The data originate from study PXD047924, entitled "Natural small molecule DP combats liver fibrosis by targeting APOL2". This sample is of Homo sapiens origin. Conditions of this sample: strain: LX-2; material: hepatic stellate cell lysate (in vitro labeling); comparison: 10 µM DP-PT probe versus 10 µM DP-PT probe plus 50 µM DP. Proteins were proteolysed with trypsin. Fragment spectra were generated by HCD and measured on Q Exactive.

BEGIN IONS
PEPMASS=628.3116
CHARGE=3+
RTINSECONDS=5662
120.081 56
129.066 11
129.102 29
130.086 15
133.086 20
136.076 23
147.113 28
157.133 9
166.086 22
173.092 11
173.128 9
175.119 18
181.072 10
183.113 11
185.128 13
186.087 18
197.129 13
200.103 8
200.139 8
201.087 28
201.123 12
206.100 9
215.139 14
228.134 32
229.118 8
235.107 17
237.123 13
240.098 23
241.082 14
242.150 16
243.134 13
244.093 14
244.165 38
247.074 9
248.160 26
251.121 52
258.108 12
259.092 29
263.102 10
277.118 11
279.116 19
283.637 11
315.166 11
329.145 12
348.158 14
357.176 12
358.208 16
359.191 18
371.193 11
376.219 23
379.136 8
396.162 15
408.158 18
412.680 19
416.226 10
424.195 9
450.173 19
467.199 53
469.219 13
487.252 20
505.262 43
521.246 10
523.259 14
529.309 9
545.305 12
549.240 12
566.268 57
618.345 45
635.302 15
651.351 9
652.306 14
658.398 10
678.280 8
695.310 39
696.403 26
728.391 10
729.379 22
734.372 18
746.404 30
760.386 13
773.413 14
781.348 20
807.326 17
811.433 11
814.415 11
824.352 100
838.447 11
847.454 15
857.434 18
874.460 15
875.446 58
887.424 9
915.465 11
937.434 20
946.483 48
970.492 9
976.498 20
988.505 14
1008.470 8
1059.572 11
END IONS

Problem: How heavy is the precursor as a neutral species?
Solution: It comes to 1881.913 Da, via (m/z − 1.00728) × 3.

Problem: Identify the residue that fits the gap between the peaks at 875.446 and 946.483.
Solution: It works out to 71.037, which fits alanine (A) (residue mass 71.037).

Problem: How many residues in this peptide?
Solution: Peptide length = 16 residues.

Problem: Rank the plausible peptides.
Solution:
1. (carb)-HSQAVEELAEQLEQTK: high

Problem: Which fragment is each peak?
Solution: 129.102 is y1-H2O; 130.086 is y1-NH3; 147.113 is y1; 157.133 is int. LA-CO; 173.092 is int. AE-CO; 181.072 is b1; 185.128 is int. LA; 200.103 is int. QA; 201.087 is int. AE; 201.123 is int. VE-CO; 215.139 is int. EL-CO; 229.118 is int. VE; 240.098 is int. EQ-H2O; 241.082 is int. EE-H2O; 242.150 is int. QL; 243.134 is int. EL; 248.160 is y2; 258.108 is int. EQ; 259.092 is int. EE; 283.637 is b5++; 329.145 is int. AEQ; 348.158 is b6++; 358.208 is y3-H2O; 359.191 is y3-NH3; 371.193 is int. EQL; 376.219 is y3; 379.136 is b3-NH3; 396.162 is b3; 412.680 is b7++; 450.173 is b4-NH3; 467.199 is b4; 469.219 is b8++; 487.252 is y4-H2O; 505.262 is y4; 549.240 is b5-NH3; 566.268 is b5; 618.345 is y5; 678.280 is b6-NH3; 695.310 is b6; 728.391 is y6-H2O; 729.379 is y6-NH3; 746.404 is y6; 807.326 is b7-NH3; 824.352 is b7; 857.434 is y7-H2O; 875.446 is y7; 937.434 is b8; 946.483 is y8; 1008.470 is b9; 1059.572 is y9

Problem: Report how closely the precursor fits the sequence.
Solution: The calculated m/z is 628.3096, so the error is +3.3 ppm.

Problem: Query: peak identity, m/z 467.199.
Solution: The peak at m/z 467.199 comes from b4, that is, the first 4 residues (HSQA), charge 1+.

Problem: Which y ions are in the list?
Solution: y1, y2, y3, y4, y5, y6, y7, y8 and y9.

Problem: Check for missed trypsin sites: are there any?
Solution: No missed sites.